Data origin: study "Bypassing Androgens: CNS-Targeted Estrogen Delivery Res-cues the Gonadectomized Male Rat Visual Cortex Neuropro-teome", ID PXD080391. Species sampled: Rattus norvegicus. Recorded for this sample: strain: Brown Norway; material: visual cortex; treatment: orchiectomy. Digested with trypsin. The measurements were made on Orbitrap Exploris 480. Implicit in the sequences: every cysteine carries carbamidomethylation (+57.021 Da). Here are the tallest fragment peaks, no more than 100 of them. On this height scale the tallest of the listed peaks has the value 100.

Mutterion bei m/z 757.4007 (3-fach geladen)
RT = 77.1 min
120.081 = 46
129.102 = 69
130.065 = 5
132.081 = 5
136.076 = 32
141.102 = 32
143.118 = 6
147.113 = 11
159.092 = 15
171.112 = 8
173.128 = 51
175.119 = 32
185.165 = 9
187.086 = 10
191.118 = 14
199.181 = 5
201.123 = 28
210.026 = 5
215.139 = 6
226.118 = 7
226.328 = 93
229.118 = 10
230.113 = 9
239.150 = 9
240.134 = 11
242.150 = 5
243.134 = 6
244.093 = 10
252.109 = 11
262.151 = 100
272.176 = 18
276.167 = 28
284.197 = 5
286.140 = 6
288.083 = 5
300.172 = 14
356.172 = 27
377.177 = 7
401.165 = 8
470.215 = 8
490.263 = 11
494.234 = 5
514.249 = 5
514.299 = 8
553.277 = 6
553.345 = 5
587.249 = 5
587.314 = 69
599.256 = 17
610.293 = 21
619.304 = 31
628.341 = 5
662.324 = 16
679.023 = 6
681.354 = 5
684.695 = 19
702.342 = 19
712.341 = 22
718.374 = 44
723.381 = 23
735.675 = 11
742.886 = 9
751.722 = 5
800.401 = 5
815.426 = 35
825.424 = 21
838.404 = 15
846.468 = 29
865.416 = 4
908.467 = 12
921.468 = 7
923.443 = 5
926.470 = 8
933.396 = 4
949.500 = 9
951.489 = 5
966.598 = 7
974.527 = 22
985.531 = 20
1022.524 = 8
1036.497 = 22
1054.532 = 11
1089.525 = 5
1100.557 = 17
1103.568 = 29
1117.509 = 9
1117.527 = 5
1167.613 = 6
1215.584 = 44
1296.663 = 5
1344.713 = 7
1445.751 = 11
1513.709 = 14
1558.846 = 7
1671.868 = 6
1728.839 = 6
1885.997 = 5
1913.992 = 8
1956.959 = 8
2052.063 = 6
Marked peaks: y_1 +R 175.12, y_2 +S 262.15, y_3 +D 377.18, y_4 +L 490.26, y_5 +E 619.30, y_6 +V 718.37, y_7 +K 846.47, y_8 +Q 974.53, y_9 +E 1103.57, y_11 +QL 1344.71, y_12 +T 1445.75, y_12^2 723.38, y_13 +L 1558.85, y_17 2052.06, y_17^3 684.70, b_3 +AFH 356.17, b_4 +N 470.22, b_5 +E 599.26, b_6 +L 712.34, b_7 +L 825.42, b_8 +T 926.47, b_9 +Q 1054.53, b_10 +L 1167.61, b_11 +E 1296.66, y_16-NH3^2 949.50, b_8-H2O 908.47, a_2 191.12, p-NH3^3 751.72, int HNEL 494.23, imm(F) 120.08
Best candidate: AFHNELLTQLEQKVELDSR (0.99)
PTMs: none
Molecular formula: C99H160N28O33
Monoisotopic mass: 2269.1703 Da
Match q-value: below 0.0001
Measured neutral mass: 2269.180 Da
Residues whose order the peaks leave open: A1-F2
Likely co-fragmented peptide: LWDDGIIDPVDTR/2 at m/z 757.88, with y_2 276.17, b_2 300.17, b_5 587.25, y_5 587.31, y_6 702.34, y_7 815.43, y_9 985.53, y_10 1100.56, y_11 1215.58